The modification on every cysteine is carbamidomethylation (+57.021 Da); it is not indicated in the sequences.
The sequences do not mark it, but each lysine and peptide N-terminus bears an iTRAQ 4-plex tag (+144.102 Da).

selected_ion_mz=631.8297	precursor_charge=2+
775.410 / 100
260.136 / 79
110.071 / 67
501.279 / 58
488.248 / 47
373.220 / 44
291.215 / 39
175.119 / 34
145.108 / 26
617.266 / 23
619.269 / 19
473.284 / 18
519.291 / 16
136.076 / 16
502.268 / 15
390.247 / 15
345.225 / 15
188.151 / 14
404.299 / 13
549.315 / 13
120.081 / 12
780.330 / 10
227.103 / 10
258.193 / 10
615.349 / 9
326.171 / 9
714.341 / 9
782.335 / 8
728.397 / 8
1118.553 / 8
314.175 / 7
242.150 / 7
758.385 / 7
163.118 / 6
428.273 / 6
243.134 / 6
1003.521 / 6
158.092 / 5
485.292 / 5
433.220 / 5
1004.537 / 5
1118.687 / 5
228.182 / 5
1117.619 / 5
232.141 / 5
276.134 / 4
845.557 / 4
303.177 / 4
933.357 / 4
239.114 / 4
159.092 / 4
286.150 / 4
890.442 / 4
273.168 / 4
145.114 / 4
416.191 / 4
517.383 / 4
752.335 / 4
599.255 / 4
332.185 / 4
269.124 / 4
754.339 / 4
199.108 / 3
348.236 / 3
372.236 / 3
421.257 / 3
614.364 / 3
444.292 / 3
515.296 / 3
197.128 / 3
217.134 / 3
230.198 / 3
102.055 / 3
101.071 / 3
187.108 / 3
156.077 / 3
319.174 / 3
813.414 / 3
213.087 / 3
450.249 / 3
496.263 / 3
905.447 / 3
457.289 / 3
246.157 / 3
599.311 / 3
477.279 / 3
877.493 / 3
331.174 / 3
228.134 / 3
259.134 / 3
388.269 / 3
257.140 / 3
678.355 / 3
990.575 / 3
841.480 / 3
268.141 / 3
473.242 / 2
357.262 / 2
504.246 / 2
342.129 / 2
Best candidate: DLDPEVFQR, secure, 99%
Elemental formula: C53[13C]3H87N14[15N]O18
Monoisotopic mass: 1261.6425 Da
Explained intensity: 47%
Backbone bonds with an ion: 8 of 8
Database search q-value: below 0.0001
Order not shown by the fragments: none
Assigned peaks: 101.071 Imm-Q, 102.055 Imm-E, 120.081 Imm-F, 145.108 intact tag, 158.092 y1-NH3, 175.119 y1, 199.108 PE-CO internal, 213.087 DP internal, 227.103 PE internal, 232.141 a1, 260.136 b1, 276.134 FQ internal, 286.150 y2-NH3, 303.177 y2, 326.171 LDP internal, 342.129 DPE internal, 345.225 a2, 373.220 b2, 433.220 y3-NH3, 450.249 y3, 473.242 PEVF internal, 488.248 b3, 502.268 y8^2+, 504.246 EVFQ internal, 549.315 y4, 678.355 y5, 714.341 b5, 758.385 y6-NH3, 775.410 y6, 813.414 b6, 890.442 y7, 1003.521 y8

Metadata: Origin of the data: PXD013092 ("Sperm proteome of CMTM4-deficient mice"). The material is from Mus musculus. The sample: material: sperm; itraq mix: Cmtm4 knockout and wild type. Proteins were cut into peptides with trypsin. Note that the instrument was Q Exactive.